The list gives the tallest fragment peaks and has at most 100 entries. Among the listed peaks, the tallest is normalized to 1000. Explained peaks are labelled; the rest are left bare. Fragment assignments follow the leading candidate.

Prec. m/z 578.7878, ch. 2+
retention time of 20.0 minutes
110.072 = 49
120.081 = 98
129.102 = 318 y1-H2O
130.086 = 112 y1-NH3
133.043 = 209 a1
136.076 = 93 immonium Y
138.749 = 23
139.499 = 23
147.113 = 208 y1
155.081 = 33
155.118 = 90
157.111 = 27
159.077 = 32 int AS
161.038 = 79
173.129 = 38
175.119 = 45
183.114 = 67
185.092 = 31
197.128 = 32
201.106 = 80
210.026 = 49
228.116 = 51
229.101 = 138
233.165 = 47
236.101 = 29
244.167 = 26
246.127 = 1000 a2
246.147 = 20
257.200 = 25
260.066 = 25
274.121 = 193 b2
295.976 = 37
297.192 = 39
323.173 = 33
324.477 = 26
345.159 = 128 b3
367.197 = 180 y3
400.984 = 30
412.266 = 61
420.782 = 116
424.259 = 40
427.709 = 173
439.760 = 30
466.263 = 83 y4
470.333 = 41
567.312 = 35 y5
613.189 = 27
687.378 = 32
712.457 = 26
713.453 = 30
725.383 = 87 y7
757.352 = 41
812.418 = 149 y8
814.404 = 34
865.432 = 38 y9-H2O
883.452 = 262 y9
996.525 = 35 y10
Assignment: C(+57.02)LASSATVGYK
Est. probability: 99%
Calculated monoisotopic mass: 1155.5594 Da | Precursor error: +1.4 ppm | Cleavages seen: 8 of 10 | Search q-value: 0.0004 | Protein match: Fish-egg lectin isoform X1 (fel, A0ABM3F1X3) | Specificity: one end was not made by the enzyme

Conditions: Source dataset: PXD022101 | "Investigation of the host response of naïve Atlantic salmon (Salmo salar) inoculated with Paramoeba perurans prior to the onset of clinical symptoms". Organism of origin: Salmo salar. Experimental condition: material: blood serum. The protease used was trypsin. Run on Q Exactive, fragmented with HCD.